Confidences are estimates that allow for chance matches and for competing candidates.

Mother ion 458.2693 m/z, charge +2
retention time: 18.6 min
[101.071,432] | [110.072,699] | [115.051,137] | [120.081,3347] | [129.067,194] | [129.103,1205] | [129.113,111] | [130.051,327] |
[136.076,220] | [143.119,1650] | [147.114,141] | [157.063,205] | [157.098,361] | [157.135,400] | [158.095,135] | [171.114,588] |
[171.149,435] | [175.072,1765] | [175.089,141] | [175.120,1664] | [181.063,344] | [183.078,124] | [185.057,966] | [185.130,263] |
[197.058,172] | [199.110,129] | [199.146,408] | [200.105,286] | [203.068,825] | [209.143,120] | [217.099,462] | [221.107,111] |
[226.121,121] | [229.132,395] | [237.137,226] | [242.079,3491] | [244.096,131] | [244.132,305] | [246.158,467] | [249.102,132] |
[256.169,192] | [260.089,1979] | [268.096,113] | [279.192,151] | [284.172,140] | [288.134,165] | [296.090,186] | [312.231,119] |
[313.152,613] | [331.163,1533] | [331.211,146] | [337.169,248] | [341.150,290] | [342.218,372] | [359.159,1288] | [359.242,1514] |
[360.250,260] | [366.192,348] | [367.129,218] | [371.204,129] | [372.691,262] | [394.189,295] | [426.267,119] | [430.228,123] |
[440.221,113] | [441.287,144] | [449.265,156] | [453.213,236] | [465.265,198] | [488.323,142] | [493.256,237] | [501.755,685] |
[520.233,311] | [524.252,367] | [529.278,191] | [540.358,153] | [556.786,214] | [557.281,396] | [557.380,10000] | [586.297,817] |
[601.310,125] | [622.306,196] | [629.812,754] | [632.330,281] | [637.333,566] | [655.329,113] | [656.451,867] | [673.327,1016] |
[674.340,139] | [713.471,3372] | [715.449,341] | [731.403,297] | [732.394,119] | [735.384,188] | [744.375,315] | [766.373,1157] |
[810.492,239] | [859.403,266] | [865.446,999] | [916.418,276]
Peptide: DSGVVVIAR - confident
Mods: none | Formula: C39H70N12O13 | Monoisotopic mass: 914.5185 Da | Error: +6.0 ppm | Backbone bonds with an ion: 6 of 8 | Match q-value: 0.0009 | Measured neutral mass: 914.524 Da
Peak assignments:
557.380,y5
242.079,b3-H2O
713.471,y7
260.089,b3
175.072,a2
175.120,y1
331.163,a4
359.242,y3
359.159,b4
129.103,int. GV-CO
185.057,b2-H2O
656.451,y6
203.068,b2
246.158,y2
171.149,int. VV-CO
199.146,int. VV
157.135,int. IA-CO
229.132,y2-NH3
342.218,y3-NH3
157.098,int. GV
244.132,int. SGV
341.150,b4-H2O
185.130,int. IA
256.169,int. GVV
449.265,precursor-H2O++
540.358,y5-NH3
279.192,y5++
441.287,y4-NH3
158.095,y1-NH3
226.121,int. SGV-H2O
312.231,int. VVI
440.221,b5-H2O
129.113,R immonium

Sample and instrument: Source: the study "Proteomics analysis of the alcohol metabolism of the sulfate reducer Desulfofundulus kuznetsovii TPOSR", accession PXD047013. Taxon: Desulfofundulus sp. TPOSR. Conditions of this sample: strain: TPOSR (DSM 110707); genome: GCF_011393055.1; material: cells; treatment: lactate (20 mM) as electron donor; time: mid-exponential phase. Digestion: trypsin. Instrument: Orbitrap Exploris 480, HCD.